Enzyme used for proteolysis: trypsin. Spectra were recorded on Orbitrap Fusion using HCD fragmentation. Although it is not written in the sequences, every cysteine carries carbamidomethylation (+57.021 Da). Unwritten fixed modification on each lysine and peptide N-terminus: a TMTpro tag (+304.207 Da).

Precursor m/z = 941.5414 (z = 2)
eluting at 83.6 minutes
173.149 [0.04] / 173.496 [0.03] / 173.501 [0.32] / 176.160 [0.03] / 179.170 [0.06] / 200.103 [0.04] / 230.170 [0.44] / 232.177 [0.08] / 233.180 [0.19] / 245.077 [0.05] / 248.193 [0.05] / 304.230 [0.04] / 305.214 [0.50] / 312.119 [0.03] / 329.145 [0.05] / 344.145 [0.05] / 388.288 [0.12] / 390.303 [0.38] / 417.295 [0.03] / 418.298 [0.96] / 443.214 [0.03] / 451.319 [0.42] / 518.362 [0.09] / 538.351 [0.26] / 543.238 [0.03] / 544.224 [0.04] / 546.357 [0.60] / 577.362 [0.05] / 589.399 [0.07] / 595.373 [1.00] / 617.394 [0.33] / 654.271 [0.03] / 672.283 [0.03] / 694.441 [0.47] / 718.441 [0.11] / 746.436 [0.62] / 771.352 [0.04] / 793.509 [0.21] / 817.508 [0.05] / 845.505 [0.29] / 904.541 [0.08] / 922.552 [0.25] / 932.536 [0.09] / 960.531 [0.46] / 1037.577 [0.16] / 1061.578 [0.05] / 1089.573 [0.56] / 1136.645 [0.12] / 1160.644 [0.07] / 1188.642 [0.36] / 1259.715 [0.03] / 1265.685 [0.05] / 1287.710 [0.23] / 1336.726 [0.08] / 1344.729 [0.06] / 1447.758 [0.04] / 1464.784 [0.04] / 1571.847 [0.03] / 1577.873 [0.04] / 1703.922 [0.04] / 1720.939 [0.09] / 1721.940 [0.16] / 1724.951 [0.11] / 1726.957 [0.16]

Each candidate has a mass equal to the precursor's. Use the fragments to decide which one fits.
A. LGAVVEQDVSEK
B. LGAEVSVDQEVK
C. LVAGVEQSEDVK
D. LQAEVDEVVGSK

Pick D, LQAEVDEVVGSK.

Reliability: very strong
Labelled peaks: 200.103 = int. QA, 245.077 = int. DE, 305.214 = intact tag, 329.145 = int. QAE, 344.145 = int. EVD, 390.303 = a1, 418.298 = b1, 443.214 = int. VDEV, 451.319 = y1, 518.362 = a2, 538.351 = y2, 546.357 = b2, 577.362 = y3-H2O, 589.399 = a3, 595.373 = y3, 617.394 = b3, 694.441 = y4, 718.441 = a4, 746.436 = b4, 793.509 = y5, 817.508 = a5, 845.505 = b5, 904.541 = y6-H2O, 922.552 = y6, 932.536 = prec-H2O^2, 960.531 = b6, 1037.577 = y7, 1061.578 = a7, 1089.573 = b7, 1136.645 = y8, 1160.644 = a8, 1188.642 = b8, 1259.715 = a9, 1265.685 = y9, 1287.710 = b9, 1336.726 = y10, 1344.729 = b10, 1447.758 = y11-NH3, 1464.784 = y11